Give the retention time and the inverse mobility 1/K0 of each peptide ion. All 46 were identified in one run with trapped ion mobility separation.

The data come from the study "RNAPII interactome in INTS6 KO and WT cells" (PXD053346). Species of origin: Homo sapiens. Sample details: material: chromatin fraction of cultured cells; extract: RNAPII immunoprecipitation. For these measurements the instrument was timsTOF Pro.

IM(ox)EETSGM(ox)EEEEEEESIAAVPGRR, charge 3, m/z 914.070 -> 1/K0 1.052, RT 19.8 min
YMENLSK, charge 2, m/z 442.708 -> 1/K0 0.798, RT 11.3 min
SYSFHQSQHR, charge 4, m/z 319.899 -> 1/K0 0.655, RT 6.9 min
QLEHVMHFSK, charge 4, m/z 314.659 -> 1/K0 0.674, RT 13.2 min
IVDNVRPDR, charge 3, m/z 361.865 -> 1/K0 0.722, RT 8.9 min
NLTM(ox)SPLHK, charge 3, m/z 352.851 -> 1/K0 0.672, RT 10.8 min
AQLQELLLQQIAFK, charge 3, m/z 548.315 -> 1/K0 0.809, RT 42.1 min
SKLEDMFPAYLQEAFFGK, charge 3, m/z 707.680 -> 1/K0 0.856, RT 42.7 min
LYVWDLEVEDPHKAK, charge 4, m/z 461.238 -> 1/K0 0.742, RT 27.8 min
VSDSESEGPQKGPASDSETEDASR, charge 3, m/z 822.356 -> 1/K0 0.889, RT 8.8 min
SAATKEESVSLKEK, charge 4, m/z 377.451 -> 1/K0 0.723, RT 7.9 min
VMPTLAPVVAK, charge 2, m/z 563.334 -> 1/K0 0.863, RT 25.9 min
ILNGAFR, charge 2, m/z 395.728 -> 1/K0 0.710, RT 17.9 min
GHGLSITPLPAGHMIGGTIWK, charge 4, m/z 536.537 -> 1/K0 0.856, RT 30.7 min
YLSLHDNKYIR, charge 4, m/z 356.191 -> 1/K0 0.701, RT 16.4 min
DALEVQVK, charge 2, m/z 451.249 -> 1/K0 0.781, RT 17.0 min
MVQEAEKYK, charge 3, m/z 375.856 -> 1/K0 0.712, RT 8.3 min
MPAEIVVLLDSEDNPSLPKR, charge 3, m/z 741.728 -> 1/K0 0.958, RT 37.0 min
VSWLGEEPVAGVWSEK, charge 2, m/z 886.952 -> 1/K0 1.066, RT 35.2 min
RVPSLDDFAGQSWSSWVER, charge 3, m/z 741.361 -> 1/K0 0.851, RT 37.3 min
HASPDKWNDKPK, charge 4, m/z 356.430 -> 1/K0 0.673, RT 5.6 min
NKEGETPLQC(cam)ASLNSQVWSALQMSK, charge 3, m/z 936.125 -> 1/K0 0.981, RT 34.2 min
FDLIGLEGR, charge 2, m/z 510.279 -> 1/K0 0.845, RT 31.8 min
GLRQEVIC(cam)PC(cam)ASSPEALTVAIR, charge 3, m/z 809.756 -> 1/K0 0.925, RT 29.1 min
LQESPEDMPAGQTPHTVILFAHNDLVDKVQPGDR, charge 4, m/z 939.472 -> 1/K0 1.051, RT 29.5 min
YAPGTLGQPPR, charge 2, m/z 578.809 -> 1/K0 0.866, RT 15.3 min
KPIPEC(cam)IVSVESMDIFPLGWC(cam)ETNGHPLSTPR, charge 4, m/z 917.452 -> 1/K0 1.019, RT 40.9 min
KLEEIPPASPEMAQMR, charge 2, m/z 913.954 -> 1/K0 1.078, RT 21.4 min
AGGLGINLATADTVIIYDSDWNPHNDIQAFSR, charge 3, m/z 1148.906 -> 1/K0 1.097, RT 42.3 min
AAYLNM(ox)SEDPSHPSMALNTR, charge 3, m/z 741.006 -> 1/K0 0.891, RT 19.7 min
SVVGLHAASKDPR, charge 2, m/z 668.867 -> 1/K0 0.966, RT 9.3 min
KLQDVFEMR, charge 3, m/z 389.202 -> 1/K0 0.694, RT 23.2 min
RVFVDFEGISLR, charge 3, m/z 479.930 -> 1/K0 0.782, RT 32.0 min
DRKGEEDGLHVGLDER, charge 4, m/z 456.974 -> 1/K0 0.774, RT 14.2 min
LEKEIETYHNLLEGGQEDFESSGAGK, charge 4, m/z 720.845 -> 1/K0 0.940, RT 27.0 min
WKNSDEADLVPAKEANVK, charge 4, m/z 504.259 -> 1/K0 0.821, RT 15.9 min
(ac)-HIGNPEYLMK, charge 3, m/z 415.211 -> 1/K0 0.746, RT 8.9 min
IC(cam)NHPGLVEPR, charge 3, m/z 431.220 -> 1/K0 0.766, RT 12.4 min
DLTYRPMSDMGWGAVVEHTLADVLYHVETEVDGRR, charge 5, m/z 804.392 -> 1/K0 0.993, RT 42.9 min
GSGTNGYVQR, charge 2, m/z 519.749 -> 1/K0 0.803, RT 7.7 min
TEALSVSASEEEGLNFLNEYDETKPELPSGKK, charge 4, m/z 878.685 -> 1/K0 1.014, RT 34.3 min
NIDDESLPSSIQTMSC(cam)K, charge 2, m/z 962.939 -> 1/K0 1.104, RT 26.0 min
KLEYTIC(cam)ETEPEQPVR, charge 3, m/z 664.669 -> 1/K0 0.858, RT 19.6 min
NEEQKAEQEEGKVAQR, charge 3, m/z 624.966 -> 1/K0 0.857, RT 9.7 min
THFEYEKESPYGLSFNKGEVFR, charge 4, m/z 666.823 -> 1/K0 0.926, RT 24.5 min
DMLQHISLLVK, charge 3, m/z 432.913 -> 1/K0 0.712, RT 32.9 min